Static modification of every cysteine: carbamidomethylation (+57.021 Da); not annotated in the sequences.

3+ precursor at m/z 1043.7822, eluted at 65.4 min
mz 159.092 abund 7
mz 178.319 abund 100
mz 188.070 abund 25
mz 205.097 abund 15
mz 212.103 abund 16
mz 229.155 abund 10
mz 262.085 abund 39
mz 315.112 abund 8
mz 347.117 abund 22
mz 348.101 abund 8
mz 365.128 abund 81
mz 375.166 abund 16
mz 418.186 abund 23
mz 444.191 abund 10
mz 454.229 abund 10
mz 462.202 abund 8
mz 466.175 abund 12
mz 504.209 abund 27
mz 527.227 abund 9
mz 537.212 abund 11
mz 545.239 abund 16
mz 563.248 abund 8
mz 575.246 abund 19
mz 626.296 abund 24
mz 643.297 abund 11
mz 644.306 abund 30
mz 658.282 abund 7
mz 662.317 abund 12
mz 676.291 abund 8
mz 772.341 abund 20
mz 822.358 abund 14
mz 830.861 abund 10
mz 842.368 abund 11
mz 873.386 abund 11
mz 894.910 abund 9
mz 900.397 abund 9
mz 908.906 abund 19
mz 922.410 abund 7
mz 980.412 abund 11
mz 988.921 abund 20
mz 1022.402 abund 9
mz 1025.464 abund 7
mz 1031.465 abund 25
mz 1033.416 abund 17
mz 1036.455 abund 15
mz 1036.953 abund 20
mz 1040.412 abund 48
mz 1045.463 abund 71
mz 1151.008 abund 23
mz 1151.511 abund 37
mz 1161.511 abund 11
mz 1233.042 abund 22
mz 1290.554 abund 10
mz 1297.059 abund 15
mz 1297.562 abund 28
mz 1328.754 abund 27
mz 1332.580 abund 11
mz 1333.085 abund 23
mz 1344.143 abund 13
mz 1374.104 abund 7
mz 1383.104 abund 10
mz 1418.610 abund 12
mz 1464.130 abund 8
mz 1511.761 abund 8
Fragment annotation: [(205.097, "y1"), (365.128, "y2"), (466.175, "y3"), (537.212, "y4"), (1040.412, "y8"), (262.085, "b2"), (418.186, "b3"), (643.297, "b5"), (772.341, "b6"), (873.386, "b7"), (1033.416, "b8"), (1161.511, "b9"), (1290.554, "b10"), (1418.610, "b11"), (830.861, "b14(2+)"), (908.906, "b16(2+)"), (988.921, "b17(2+)"), (1045.463, "b18(2+)"), (1151.008, "b20(2+)"), (1297.059, "b22(2+)"), (1332.580, "b23(2+)"), (1383.104, "b24(2+)"), (347.117, "y2-18"), (1022.402, "y8-18"), (900.397, "b16-17(2+)"), (980.412, "b17-17(2+)"), (1036.455, "b18-18(2+)"), (1036.953, "b18-17(2+)"), (1374.104, "b24-18(2+)"), (212.103, "internal PN"), (375.166, "internal PNY"), (504.209, "internal PNYE"), (575.246, "internal PNYEA"), (676.291, "internal PNYEAT"), (159.092, "Imm-W"), (1151.511, "b20(2+) isotope"), (1297.562, "b22(2+) isotope"), (1333.085, "b23(2+) isotope")]
Interpretation: TCRPQETCKEQGGQGVCLPNYEATCW [99%]
Elemental formula: C128H197N39O45S4
Calculated monoisotopic mass: 3128.3209 Da
Intensity explained: 64%
Backbone bonds with an ion: 18 of 25
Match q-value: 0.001
Source protein: IgGFc-binding protein (FCGBP, Q9Y6R7)
Termini: one end was not made by the enzyme

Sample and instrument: The sample material stems from Homo sapiens. The sample: method: Orbitrap Fusion Lumos, chymotrypsin digest, EThcD. Proteolysis: chymotrypsin. Peptide fragmentation: HCD.